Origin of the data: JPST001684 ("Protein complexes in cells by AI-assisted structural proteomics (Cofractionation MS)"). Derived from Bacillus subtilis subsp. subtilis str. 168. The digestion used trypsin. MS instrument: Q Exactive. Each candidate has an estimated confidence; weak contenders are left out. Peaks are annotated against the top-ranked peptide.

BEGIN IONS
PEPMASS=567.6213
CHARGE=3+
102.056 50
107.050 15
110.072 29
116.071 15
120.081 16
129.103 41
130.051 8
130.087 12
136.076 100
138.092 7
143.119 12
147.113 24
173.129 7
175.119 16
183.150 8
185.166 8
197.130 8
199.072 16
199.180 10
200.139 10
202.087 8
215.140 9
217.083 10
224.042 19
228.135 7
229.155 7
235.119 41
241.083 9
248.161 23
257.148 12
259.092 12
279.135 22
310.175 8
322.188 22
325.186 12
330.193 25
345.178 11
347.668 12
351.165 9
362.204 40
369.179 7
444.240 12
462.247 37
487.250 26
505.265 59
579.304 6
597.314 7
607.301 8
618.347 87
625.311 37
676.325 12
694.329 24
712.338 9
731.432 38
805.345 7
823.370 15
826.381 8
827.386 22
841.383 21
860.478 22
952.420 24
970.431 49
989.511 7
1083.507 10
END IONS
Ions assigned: y1 +K at 147.113, y2 +T at 248.161, y3 +N at 362.204, y4 +E(+14.02) at 505.265, y5 +L at 618.347, y6 +L at 731.432, y7 +E at 860.478, y8 +E at 989.511, b2 +HP at 235.119, b4 +IN at 462.247, b5 +Y at 625.311, b6 +S at 712.338, b7 +E at 841.383, b8 +E at 970.431, b9 +L at 1083.507, y1-H2O at 129.103, y1-NH3 at 130.087, y2-NH3^2 at 116.071, y3-NH3 at 345.178, y4-H2O at 487.250, b3-H2O at 330.193, b4-H2O at 444.240, b5-H2O at 607.301, b6-H2O at 694.329, b6-H2O^2 at 347.668, b7-H2O at 823.370, b8-H2O at 952.420, a5 at 597.314, int(SE-H2O) at 199.072, int(IN-CO) at 200.139, int(SE) at 217.083, int(IN) at 228.135, int(LE(+14.02)-CO) at 229.155, int(EE-H2O) at 241.083, int(LE(+14.02)) at 257.148, int(EE) at 259.092, int(PIN) at 325.186, E immonium at 102.056, H immonium at 110.072, Y immonium at 136.076
Assignment: HPINYSEELLE(+14.02)NTK - 0.90
Molecular formula: C75H117N19O26; Calculated monoisotopic mass: 1699.8417 Da; Explained intensity: 79%; Source protein: Cysteine--tRNA ligase (cysS, Q06752); Protein's organism: Bacillus subtilis; Order not shown by the fragments: H1-P2, I3-N4